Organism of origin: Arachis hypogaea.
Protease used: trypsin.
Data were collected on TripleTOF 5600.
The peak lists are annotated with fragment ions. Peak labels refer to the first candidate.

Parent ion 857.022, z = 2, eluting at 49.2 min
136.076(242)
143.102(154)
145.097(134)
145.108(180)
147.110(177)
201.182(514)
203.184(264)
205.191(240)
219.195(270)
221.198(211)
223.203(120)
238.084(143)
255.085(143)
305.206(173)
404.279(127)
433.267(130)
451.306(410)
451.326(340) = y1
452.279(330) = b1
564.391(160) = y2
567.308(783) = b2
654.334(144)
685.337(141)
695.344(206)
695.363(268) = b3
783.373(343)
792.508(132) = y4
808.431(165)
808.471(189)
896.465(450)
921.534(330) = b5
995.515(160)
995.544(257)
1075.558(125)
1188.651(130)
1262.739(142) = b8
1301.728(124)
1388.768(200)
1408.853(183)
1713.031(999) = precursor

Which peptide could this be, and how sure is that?
[iTRAQ8plex]-FDQLLVELK[iTRAQ8plex] (0.99)

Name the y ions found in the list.
y1, y2 and y4.

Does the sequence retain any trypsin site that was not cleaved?
Zero missed sites.

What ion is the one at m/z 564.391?
m/z 564.391 is due to y2, that is, the last 2 residues (LK), charge 1+.